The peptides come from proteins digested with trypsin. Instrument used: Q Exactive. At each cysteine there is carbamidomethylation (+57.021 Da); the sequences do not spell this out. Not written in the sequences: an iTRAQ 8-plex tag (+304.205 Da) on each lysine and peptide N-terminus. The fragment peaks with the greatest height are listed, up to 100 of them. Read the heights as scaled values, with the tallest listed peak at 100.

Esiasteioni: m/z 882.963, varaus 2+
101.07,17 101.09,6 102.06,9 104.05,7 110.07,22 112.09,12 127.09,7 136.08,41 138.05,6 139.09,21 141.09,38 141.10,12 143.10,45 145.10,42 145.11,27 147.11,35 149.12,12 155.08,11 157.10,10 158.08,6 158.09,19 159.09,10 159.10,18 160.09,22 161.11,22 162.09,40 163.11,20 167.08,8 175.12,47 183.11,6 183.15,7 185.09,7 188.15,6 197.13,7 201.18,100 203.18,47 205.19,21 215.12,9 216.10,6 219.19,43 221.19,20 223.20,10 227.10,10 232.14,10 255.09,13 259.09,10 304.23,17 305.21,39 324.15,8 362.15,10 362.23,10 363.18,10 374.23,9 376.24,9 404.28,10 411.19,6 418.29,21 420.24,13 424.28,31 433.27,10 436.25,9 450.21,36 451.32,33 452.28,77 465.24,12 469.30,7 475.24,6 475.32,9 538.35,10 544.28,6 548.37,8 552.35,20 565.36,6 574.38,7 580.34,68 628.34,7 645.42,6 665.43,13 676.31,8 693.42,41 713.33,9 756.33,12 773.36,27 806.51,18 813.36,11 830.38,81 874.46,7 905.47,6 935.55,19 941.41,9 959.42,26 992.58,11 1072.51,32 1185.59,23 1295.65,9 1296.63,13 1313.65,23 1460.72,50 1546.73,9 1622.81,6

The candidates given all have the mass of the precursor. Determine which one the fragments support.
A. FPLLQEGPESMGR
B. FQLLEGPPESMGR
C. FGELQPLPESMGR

Candidate B. The matched b and y ions number 7 for A, 17 for B and 7 for C.

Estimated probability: 0.99
Fragment matches:
101.07 imm(Q)
102.06 imm(E)
104.05 imm(M)
112.09 imm(R-NH3)
158.09 y1-NH3
175.12 y1
215.12 y2-NH3
232.14 y2
324.15 internal PPE
363.18 y3
411.19 internal PPES
424.28 a1
450.21 y4
452.28 b1
552.35 a2
580.34 b2
665.43 a3
676.31 y6
693.42 b3
756.33 y7-NH3
773.36 y7
806.51 b4
813.36 y8-NH3
830.38 y8
874.46 parent-NH3++
935.55 b5
941.41 y9-H2O
959.42 y9
992.58 b6
1072.51 y10
1185.59 y11
1295.65 y12-H2O
1296.63 y12-NH3
1313.65 y12